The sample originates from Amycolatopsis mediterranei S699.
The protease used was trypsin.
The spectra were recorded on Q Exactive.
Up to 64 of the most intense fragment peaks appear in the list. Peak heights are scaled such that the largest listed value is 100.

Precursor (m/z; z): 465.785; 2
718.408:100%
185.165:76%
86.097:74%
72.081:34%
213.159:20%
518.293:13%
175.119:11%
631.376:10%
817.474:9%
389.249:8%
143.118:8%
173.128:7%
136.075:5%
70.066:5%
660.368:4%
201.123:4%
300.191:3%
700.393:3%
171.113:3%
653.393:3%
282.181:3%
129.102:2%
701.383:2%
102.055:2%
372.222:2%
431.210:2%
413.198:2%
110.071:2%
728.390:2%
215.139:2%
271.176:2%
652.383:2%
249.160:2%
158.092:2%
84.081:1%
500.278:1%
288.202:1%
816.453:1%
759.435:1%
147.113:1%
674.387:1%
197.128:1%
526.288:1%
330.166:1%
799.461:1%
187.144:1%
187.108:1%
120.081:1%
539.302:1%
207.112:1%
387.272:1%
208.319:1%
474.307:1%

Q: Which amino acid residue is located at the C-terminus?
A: Arginine (R)

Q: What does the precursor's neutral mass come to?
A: That works out to 929.555 Da: (m/z − 1.00728) × 2.

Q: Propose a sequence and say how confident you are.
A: LVSLETIR (0.99)

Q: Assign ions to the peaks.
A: 175.12 y1; 288.20 y2; 389.25 y3; 518.29 y4; 631.38 y5; 718.41 y6; 817.47 y7; 213.16 b2; 300.19 b3; 158.09 y1-NH3; 271.18 y2-NH3; 372.22 y3-NH3; 500.28 y4-H2O; 700.39 y6-H2O; 701.38 y6-NH3; 799.46 y7-H2O; 282.18 b3-H2O; 185.17 a2; 173.13 int SL-CO; 187.11 int VS; 187.14 int TI-CO; 197.13 int TI-H2O; 201.12 int SL; 215.14 int TI; 330.17 int SLE; 431.21 int SLET; 72.08 V immonium; 86.10 L/I immonium; 102.06 E immonium

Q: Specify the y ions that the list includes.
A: y1, y2, y3, y4, y5, y6 and y7.

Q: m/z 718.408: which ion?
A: m/z: 718.408 | Ion: y6 | Description: the last 6 residues (SLETIR), charge 1+

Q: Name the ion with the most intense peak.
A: The ion y6 accounts for m/z 718.408: the last 6 residues (SLETIR), charge 1+.

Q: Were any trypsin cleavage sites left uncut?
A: Zero missed sites.